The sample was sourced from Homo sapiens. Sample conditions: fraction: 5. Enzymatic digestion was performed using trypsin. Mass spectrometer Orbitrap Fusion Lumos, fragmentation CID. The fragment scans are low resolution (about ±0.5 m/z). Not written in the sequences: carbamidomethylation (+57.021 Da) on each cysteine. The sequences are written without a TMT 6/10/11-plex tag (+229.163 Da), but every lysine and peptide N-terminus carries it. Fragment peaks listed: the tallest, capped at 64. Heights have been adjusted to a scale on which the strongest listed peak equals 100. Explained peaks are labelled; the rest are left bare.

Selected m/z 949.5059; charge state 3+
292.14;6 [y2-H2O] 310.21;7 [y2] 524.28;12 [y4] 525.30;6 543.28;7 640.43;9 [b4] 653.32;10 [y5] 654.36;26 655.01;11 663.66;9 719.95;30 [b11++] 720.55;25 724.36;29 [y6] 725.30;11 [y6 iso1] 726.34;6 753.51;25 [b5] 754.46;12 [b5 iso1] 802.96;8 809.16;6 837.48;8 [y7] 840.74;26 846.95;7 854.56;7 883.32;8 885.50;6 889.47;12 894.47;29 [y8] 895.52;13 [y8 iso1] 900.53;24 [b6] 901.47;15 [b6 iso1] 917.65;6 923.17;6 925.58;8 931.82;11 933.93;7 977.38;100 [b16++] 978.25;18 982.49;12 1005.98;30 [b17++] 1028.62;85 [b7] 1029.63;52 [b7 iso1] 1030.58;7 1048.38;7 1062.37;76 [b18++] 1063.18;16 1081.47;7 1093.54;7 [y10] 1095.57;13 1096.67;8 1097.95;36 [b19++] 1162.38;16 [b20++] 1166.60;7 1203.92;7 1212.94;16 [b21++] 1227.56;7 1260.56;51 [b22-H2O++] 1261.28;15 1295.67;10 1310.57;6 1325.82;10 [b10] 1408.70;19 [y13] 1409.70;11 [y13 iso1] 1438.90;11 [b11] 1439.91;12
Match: APEIIFQPSLIGEEQAGIAETLQY [99%]
Elemental formula: C127[13C]4H205N28[15N]O41 | Intensity explained: 68% | Cleavages seen: 14 of 23 | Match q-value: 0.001 | Source protein: Actin-related protein 5 (ACTR5, Q9H9F9) | Organism: Homo sapiens | Order taken from the database: A1-I4, P8-L10, G12-E14, Q15-A16, Q23-Y24